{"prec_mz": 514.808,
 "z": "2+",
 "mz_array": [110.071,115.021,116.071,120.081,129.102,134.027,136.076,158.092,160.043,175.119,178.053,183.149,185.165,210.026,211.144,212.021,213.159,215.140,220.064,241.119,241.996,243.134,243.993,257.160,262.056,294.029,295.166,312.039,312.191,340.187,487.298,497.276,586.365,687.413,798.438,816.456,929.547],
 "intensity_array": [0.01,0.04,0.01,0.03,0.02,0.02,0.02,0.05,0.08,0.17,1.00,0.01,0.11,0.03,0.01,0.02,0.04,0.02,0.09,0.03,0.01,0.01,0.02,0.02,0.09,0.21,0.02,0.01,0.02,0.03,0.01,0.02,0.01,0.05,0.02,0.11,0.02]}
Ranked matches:
* VLETVQAIR - very high, 99%
Chemical formula: C45H81N13O14
Theoretical neutral mass: 1027.6026 Da
Share of listed intensity explained: 24%
Backbone bonds with an ion: 6 of 8
Observed mass: 1027.601 Da
Order not fixed by the main ion series: Q6-I8
Peaks accounted for:
y1 175.12
y4 487.30
y5 586.37
y6 687.41
y7 816.46
y8 929.55
b2 213.16
y1-NH3 158.09
y7-H2O 798.44
a2 185.17

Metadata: The proteins were cleaved with trypsin. Instrument = Orbitrap Fusion. Where isotope peaks gave a fragment's charge, it was converted to its singly charged m/z.